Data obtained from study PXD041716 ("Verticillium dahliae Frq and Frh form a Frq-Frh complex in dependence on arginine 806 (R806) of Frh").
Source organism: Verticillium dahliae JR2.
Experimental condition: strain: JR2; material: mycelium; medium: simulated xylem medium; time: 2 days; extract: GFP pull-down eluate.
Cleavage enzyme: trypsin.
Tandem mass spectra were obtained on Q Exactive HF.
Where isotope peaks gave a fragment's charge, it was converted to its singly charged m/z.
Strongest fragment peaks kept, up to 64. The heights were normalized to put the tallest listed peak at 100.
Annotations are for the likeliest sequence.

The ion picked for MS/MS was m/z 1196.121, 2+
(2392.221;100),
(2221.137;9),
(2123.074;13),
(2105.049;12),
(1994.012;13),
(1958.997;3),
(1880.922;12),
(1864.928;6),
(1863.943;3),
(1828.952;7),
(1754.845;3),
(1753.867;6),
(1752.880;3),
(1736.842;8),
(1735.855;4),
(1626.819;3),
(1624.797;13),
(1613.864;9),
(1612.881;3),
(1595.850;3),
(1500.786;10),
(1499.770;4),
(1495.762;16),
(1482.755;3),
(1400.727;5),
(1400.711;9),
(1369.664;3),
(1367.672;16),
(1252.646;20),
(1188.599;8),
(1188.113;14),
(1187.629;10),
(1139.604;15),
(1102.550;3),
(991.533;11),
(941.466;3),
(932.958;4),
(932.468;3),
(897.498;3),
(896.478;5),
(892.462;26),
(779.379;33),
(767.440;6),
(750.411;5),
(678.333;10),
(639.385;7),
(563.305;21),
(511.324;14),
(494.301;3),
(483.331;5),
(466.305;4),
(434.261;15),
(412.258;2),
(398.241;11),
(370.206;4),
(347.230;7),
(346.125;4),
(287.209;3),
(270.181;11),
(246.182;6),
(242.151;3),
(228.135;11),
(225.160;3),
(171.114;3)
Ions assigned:
246.182 y2 +VK
347.230 y3 +T
434.261 y4 +S
563.305 y5 +E
678.333 y6 +D
779.379 y7 +T
892.462 y8 +I
991.533 y9 +V
1252.646 y11 +NF
1367.672 y12 +D
1495.762 y13 +K
1624.797 y14 +E
1752.880 y15 +Q
1880.922 y16 +Q
1994.012 y17 +L
2221.137 y19 +VQ
171.114 b2 +GL
270.181 b3 +V
398.241 b4 +Q
511.324 b5 +L
639.385 b6 +Q
767.440 b7 +Q
896.478 b8 +E
1139.604 b10 +KD
1400.711 b12 +NF
1499.770 b13 +V
1612.881 b14 +I
1828.952 b16 +TD
1735.855 y15-NH3
2105.049 y18-NH3
1102.550 y19-NH3++
494.301 b5-NH3
1482.755 b13-NH3
1595.850 b14-NH3
483.331 a5
1187.629 precursor-NH3++
228.135 int VQ
242.151 int QL
346.125 int TDE
Match: GLVQLQQEKDNFVITDESTVK
Match confidence: near certain
Next best: n/a
Modified residues: none | Elemental formula: C104H171N27O37 | Theoretical neutral mass: 2390.2329 Da | Cleavages seen: 17 of 20 | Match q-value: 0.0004 | Residues the ladder does not order: G1-L2, N11-F12, V20-K21